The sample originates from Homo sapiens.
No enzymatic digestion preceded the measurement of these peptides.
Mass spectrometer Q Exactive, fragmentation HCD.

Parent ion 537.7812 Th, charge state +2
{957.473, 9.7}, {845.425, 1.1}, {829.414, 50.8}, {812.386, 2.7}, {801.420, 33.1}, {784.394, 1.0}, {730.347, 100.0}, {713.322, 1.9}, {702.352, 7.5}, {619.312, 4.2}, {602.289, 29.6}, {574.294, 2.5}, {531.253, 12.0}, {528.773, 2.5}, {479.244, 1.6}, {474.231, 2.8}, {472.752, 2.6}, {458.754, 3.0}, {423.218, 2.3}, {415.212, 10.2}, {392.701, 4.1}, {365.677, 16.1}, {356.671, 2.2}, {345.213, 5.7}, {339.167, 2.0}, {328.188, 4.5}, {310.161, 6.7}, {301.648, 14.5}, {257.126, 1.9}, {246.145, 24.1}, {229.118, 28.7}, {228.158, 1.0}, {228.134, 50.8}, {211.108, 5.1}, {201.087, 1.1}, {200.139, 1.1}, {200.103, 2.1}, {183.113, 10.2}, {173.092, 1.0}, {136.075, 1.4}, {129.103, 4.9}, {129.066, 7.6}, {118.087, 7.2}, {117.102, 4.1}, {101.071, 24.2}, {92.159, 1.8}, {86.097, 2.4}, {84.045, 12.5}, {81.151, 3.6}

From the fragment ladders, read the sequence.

The precursor m/z of 537.7812 at charge 2+ translates to a neutral mass of 1073.548 Da.

With water plus a proton (19.018) as the starting point, the y ladder from the C-terminus reads:
y1 118.087: +99.069 = V
y2 246.145: +128.058 = Q
y3 345.213: +99.068 = V
Beyond the last y ion, up to the whole peptide (MH+): 729.34 = an open gap

b series read N-terminus first; origin at a proton (1.007):
b(n) 474.231: +473.224 = an open gap
b(n) 531.253: +57.022 = G
b(n) 602.289: +71.036 = A
b(n) 730.347: +128.058 = Q
b(n) 829.414: +99.067 = V
b(n) 957.473: +128.059 = Q
Taking water and the last b ion from MH+ leaves 99.07 = V

So far the sequence reads [473.224 Da]GAQVQV, with masses in place of the unread parts.

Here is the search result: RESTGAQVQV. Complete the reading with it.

- REST: calculated 473.223, observed 473.224
Total: 1073.547 Da calculated, 1073.548 Da from the precursor.

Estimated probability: 0.99
Peak labels: 730.347 is b7 | 228.134 is y2-H2O | 829.414 is b8 | 801.420 is a8 | 602.289 is b6 | 229.118 is y2-NH3 | 101.071 is immonium Q | 246.145 is y2 | 365.677 is b7^2 | 301.648 is b6^2 | 84.045 is immonium E-H2O | 531.253 is b5 | 415.212 is b8^2 | 957.473 is b9 | 129.066 is internal-GA | 702.352 is a7 | 118.087 is y1 | 345.213 is y3 | 328.188 is y3-NH3 | 474.231 is b4 | 812.386 is b8-NH3 | 574.294 is a6 | 528.773 is prec-H2O^2 | 356.671 is b7-H2O^2 | 200.103 is internal-AQ | 257.126 is b5-H2O^2 | 713.322 is b7-NH3 | 479.244 is b9^2